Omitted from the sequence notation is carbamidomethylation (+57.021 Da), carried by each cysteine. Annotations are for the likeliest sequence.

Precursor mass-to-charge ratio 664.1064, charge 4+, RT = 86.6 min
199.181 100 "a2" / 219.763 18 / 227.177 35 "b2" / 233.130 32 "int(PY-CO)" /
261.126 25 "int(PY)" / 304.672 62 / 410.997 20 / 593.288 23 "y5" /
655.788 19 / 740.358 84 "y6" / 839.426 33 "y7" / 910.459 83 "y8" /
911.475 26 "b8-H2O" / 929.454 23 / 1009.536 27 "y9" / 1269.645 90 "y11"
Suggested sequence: LLTPGFHYDVLKPYVAVFTESTR
How sure: probable
PTMs: none | Monoisotopic mass: 2652.3952 Da | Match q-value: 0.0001 | Protein: Cytochrome P450 4B1 (CYP4B1, P13584) | Protein's organism: Homo sapiens | Neutral mass: 2652.396 Da | Residues the ladder does not order: T3-K12, P13-Y14, T19-R23

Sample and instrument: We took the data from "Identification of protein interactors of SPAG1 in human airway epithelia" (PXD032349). The specimen is from Homo sapiens. Peptides were produced with trypsin as the protease. The measurements used Q Exactive HF as the mass spectrometer and HCD for fragmentation.